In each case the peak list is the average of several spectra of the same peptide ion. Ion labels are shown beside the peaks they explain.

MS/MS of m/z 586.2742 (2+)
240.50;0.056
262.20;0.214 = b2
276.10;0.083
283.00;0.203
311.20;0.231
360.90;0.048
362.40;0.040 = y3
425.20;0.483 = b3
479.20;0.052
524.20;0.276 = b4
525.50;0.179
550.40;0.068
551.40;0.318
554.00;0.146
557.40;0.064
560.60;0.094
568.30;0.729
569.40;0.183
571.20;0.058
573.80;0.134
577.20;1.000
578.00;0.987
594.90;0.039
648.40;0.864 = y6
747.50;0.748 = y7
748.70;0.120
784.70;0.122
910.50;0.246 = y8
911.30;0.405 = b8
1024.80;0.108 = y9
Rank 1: M[+15.9949]NYVASQTNK
Probability correct: 0.99
Other contenders: -
PTMs: oxidation on M1
Calculated mass: 1170.5339 Da
Bonds covered: 6 of 9
Species: Schizosaccharomyces pombe

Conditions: Species sampled: Schizosaccharomyces pombe. Peptides were fragmented with CID. Fragment tolerance: 0.5 m/z.